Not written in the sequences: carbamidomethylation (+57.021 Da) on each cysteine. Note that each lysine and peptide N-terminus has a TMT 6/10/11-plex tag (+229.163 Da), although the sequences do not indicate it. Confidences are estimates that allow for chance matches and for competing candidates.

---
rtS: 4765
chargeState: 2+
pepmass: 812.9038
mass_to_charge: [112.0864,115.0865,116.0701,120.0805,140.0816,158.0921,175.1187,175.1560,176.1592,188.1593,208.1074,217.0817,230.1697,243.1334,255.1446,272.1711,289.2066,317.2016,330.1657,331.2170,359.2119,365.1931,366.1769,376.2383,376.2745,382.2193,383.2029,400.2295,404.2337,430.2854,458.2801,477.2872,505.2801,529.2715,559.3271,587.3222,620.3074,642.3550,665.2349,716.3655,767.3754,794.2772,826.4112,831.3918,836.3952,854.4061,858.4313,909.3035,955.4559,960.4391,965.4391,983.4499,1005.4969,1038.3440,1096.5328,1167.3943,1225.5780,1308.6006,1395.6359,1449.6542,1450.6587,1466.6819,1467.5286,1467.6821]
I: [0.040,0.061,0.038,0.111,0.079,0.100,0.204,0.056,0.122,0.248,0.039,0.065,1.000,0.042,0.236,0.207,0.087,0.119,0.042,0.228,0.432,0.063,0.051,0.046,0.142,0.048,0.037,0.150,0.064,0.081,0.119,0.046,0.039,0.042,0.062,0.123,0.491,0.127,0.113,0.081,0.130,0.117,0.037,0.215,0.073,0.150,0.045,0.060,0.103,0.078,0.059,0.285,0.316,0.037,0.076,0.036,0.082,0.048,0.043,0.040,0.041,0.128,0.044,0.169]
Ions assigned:
175.1187: y1 +R
272.1711: y2 +P
400.2295: y3 +Q
529.2715: y4 +E
642.3550: y5 +L
858.4313: y7 +SE
1005.4969: y8 +F
1308.6006: y11 +STD
317.2016: b1 +S
404.2337: b2 +S
505.2801: b3 +T
620.3074: b4 +D
767.3754: b5 +F
854.4061: b6 +S
983.4499: b7 +E
1096.5328: b8 +L
1225.5780: b9 +E
158.0921: y1-NH3
255.1446: y2-NH3
382.2193: y3-H2O
383.2029: y3-NH3
836.3952: b6-H2O
965.4391: b7-H2O
289.2066: a1
376.2383: a2
477.2872: a3
826.4112: a6
955.4559: a7
217.0817: internal TD
243.1334: internal EL
330.1657: internal SEL
112.0864: Imm-R-NH3
120.0805: Imm-F
230.1697: cleaved tag
Sequence: SSTDFSELEQPR
P(correct): 99%
Could also be: none
Chemical formula: C66[13C]4H110N17[15N]O26; Bond coverage: 11 of 11; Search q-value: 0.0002; Source protein: Leucine zipper protein 1 (LUZP1, Q86V48); Protein positions: 956-967; Neutral mass: 1623.793 Da; Order taken from the database: none

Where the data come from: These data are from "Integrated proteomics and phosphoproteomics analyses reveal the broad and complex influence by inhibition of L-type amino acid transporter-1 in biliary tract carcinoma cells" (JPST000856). Taxon: Homo sapiens. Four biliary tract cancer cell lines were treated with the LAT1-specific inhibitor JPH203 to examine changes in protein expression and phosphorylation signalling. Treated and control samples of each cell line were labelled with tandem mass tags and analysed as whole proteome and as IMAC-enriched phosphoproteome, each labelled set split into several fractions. Sample details: strain: KKU-213; material: biliary tract cancer cells; extract: whole proteome. The enzyme used for digestion was trypsin. The measurements were made on Q Exactive.